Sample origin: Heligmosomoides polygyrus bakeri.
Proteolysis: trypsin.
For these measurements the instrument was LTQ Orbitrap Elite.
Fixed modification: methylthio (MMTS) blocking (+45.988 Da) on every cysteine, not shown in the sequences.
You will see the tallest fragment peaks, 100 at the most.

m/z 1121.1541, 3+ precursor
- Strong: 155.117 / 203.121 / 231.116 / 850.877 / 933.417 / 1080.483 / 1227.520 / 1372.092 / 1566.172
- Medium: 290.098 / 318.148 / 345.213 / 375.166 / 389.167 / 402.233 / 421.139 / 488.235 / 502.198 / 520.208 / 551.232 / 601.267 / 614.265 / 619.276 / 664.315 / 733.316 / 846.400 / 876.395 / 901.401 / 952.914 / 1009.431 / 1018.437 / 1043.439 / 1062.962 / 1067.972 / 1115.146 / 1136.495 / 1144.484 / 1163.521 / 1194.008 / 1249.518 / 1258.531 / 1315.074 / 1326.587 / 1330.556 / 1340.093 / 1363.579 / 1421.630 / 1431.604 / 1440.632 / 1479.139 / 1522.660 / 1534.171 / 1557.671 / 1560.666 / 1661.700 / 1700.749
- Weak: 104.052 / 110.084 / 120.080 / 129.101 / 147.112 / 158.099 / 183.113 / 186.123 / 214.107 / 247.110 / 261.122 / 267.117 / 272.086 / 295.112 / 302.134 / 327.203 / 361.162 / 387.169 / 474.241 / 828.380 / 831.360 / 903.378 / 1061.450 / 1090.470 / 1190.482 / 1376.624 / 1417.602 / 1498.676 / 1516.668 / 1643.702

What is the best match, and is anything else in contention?
* VMSSDVNLEDFHGETPYNVM[Oxidation]FGPDICGPTK (confidence 99%)

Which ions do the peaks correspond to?
147.112 -> y1, 345.213 -> y3, 402.233 -> y4, 551.232 -> y5, 664.315 -> y6, 876.395 -> y8, 933.417 -> y9, 1080.483 -> y10, 1227.520 -> y11, 614.265 -> y11++, 1326.587 -> y12, 1440.632 -> y13, 1700.749 -> y15, 850.877 -> y15++, 901.401 -> y16++, 1062.962 -> y19++, 1136.495 -> y20++, 1194.008 -> y21++, 1258.531 -> y22++, 1315.074 -> y23++, 1372.092 -> y24++, 1421.630 -> y25++, 1479.139 -> y26++, 1522.660 -> y27++, 1566.172 -> y28++, 231.116 -> b2, 318.148 -> b3, 520.208 -> b5, 619.276 -> b6, 733.316 -> b7, 846.400 -> b8, 1090.470 -> b10, 1560.666 -> b14, 1661.700 -> b15, 831.360 -> b15++, 1018.437 -> b18++, 1067.972 -> b19++, 129.101 -> y1-H2O, 327.203 -> y3-H2O, 267.117 -> y5-H2O++, 1163.521 -> y11-CH4SO, 1376.624 -> y13-CH4SO, 1249.518 -> y22-H2O++, 1340.093 -> y24-CH4SO++, 1363.579 -> y24-NH3++, 1534.171 -> y28-CH4SO++, 387.169 -> b4-H2O, 502.198 -> b5-H2O, 601.267 -> b6-H2O, 1643.702 -> b15-H2O, 1009.431 -> b18-H2O++, 203.121 -> a2, 1115.146 -> prec-H2O+++, 247.110 -> internal-VM[Oxidation], 261.122 -> internal-PY, 272.086 -> internal-SSD-H2O, 290.098 -> internal-SSD, 295.112 -> internal-M[Oxidation]F, 302.134 -> internal-SDV, 375.166 -> internal-PYN, 389.167 -> internal-SSDV, 421.139 -> internal-MSSD, 104.052 -> immonium M, 120.080 -> immonium F

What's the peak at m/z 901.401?
Ion y16++ is the peak at m/z 901.401: the last 16 residues (TPYNVMFGPDICGPTK), charge 2+.

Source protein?
Calreticulin (crt, Q0VJ74), residues 109 to 138.